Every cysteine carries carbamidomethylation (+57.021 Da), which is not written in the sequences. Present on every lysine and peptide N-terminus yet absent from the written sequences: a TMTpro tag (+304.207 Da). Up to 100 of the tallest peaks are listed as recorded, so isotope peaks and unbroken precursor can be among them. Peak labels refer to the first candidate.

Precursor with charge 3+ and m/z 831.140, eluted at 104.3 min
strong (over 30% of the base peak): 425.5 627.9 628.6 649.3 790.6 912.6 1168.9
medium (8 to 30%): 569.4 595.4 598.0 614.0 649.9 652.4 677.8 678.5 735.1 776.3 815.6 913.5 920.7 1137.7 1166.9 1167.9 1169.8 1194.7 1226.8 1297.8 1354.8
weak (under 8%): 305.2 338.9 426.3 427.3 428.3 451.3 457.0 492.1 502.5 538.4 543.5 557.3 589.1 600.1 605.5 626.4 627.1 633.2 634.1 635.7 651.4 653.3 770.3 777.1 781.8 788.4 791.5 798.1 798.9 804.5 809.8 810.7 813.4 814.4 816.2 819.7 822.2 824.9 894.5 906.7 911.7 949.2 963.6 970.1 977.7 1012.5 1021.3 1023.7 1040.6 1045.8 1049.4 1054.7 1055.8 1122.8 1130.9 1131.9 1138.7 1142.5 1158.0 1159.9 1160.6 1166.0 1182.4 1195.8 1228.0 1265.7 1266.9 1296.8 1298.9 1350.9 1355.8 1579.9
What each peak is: 538.4 [y2], 595.4 [y3], 652.4 [y4], 815.6 [y5], 912.6 [y6], 457.0 [y6++], 1040.6 [y7], 1137.7 [y8], 569.4 [y8++], 1194.7 [y9], 598.0 [y9++], 1265.7 [y10], 557.3 [b4++], 1226.8 [b5], 614.0 [b5++], 1297.8 [b6], 649.3 [b6++], 1354.8 [b7], 677.8 [b7++], 1579.9 [b9], 790.6 [b9++], 920.7 [b11++], 949.2 [b12++], 977.7 [b13++], 1021.3 [b14++], 653.3 [y4 M+1], 913.5 [y6 M+1], 1138.7 [y8 M+1], 1195.8 [y9 M+1], 1228.0 [b5 M+1], 1266.9 [y10 M+1], 1298.9 [b6 M+1], 1355.8 [b7 M+1]
Rank 1: KMNMLAGPQPYGGSK (confident)
Modified residues: only the fixed ones
Molecular formula: C92[13C]21H186N22[15N]6O29S2
Bond coverage: 11 of 14
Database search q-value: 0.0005
Species: Homo sapiens
Measured neutral mass: 2490.398 Da
Residues whose order the peaks leave open: K1-M4

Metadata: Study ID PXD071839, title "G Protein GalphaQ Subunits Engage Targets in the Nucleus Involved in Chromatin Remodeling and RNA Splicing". The sample was taken from Homo sapiens. Digestion: trypsin. Instrument used: Orbitrap Fusion. Fragmentation used: CID. Low-resolution MS/MS; allow 0.5 m/z on fragment masses.